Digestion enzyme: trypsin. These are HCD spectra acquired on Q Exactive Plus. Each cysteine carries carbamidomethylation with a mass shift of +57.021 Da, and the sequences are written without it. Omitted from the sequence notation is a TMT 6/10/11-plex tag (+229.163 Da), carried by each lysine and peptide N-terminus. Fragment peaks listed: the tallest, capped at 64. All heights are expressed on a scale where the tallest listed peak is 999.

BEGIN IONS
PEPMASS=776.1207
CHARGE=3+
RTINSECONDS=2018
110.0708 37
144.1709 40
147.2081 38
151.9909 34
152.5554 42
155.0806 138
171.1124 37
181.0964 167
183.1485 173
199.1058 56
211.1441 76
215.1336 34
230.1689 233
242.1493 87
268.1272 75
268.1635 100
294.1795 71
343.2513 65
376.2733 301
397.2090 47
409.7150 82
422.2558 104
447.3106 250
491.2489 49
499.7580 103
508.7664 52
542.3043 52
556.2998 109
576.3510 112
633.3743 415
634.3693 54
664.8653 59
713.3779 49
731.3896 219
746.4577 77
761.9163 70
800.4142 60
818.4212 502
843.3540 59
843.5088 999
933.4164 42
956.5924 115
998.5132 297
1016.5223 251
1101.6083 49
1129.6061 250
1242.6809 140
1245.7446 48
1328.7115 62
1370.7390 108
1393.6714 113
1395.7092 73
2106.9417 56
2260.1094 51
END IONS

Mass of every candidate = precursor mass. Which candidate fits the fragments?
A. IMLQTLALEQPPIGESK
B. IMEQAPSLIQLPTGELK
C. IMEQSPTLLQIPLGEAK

Answer: C (IMEQSPTLLQIPLGEAK).

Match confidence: firm
Fragment matches:
y1	376.27
y2	447.31
y3	576.35
y4	633.37
y5	746.46
y6	843.51
y6^2+	422.26
y7	956.59
b1	343.25
b4	731.39
b5	818.42
b7	1016.52
b8	1129.61
b9	1242.68
b10	1370.74
b4-H2O	713.38
b5-H2O	800.41
b7-H2O	998.51
a8	1101.61
internal LG	171.11
internal PT-H2O	181.10
internal IP-CO	183.15
internal PT	199.11
internal IP	211.14
internal LQ	242.15
internal PLG	268.16
tag ion	230.17